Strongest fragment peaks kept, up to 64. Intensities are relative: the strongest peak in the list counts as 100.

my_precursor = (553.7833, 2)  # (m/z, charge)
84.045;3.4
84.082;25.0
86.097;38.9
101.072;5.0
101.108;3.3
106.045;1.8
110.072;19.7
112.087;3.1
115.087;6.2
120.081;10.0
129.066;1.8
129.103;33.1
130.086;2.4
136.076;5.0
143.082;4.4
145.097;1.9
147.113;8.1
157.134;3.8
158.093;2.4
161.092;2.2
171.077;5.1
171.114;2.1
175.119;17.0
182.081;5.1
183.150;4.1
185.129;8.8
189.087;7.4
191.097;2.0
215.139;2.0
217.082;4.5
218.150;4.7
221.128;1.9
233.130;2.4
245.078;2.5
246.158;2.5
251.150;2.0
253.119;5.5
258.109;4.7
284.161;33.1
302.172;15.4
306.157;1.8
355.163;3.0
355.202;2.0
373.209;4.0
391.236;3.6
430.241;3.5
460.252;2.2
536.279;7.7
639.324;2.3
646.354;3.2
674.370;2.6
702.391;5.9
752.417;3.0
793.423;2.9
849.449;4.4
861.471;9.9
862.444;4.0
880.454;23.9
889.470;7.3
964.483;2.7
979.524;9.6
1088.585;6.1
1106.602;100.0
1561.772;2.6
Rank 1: AADFSQQIAR
Reliability: 75%
Observed mass: 1105.552 Da
Assigned peaks: {"84.05": "imm. Q-NH3", "86.10": "imm. L/I", "101.07": "imm. Q", "112.09": "imm. R-NH3", "115.09": "a2+", "120.08": "imm. F", "143.08": "b2+", "158.09": "y1-NH3+", "175.12": "y1+", "246.16": "y2+", "258.11": "b3+", "702.39": "y6+", "964.48": "y8+"}

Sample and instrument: The sample derives from Streptomyces rimosus subsp. rimosus. Recorded for this sample: material: cells. Protease: trypsin. For these measurements the instrument was Q Exactive HF. Multiply charged fragments may be listed at their singly charged m/z, since the data were charge-deconvoluted.